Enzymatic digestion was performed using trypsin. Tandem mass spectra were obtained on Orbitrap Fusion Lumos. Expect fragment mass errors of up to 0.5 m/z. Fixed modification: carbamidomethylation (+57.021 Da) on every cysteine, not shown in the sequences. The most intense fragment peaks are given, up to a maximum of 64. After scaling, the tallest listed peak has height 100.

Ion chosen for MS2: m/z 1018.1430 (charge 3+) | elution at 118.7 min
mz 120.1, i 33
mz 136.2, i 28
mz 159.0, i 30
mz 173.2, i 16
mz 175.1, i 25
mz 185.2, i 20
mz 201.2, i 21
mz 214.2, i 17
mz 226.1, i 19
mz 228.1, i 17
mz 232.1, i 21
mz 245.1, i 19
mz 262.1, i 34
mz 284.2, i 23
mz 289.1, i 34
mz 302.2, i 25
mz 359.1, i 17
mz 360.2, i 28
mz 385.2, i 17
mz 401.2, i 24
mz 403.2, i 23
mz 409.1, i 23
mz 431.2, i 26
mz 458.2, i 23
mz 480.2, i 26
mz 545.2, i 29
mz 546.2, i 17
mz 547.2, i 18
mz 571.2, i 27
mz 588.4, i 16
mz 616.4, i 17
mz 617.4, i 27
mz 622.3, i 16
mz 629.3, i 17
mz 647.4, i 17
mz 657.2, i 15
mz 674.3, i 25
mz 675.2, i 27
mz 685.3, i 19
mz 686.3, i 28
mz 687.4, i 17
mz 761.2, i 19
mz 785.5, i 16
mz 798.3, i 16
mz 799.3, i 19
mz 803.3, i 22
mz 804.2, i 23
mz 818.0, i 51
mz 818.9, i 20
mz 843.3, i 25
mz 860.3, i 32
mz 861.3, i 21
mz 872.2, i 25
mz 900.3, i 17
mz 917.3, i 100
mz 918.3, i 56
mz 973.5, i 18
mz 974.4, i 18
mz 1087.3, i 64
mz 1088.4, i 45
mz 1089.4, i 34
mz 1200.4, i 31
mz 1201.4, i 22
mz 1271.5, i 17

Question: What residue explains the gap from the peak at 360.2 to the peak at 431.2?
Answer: The peaks are 71.0 apart, matching alanine (A) with residue mass 71.0.

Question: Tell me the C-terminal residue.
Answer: R, that is, arginine.

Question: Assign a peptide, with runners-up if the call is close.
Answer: LSSDPM[Oxidation]NVIDWVNM[Oxidation]FALAVNEENAAGGR (near certain)

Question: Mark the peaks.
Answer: 120.1 is F immonium; 159.0 is W immonium; 175.1 is y1; 201.2 is b2; 232.1 is y2; 289.1 is y3; 360.2 is y4; 403.2 is b4; 431.2 is y5; 545.2 is y6; 629.3 is b6-H2O; 647.4 is b6; 657.2 is y7-NH3; 674.3 is y7; 761.2 is b7; 803.3 is y8; 818.0 is b14 2+; 843.3 is b8-NH3; 860.3 is b8; 861.3 is b8 13C; 900.3 is y9-NH3; 917.3 is y9; 918.3 is y9 13C; 973.5 is b9; 1087.3 is y11; 1200.4 is y12; 1201.4 is y12 13C; 1271.5 is y13

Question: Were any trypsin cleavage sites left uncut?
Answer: Zero missed sites.

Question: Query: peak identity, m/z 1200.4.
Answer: For m/z 1200.4, the assignment is y12: the last 12 residues (LAVNEENAAGGR), charge 1+.

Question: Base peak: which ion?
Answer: m/z 917.3 is labelled y9, which refers to the last 9 residues (NEENAAGGR), charge 1+.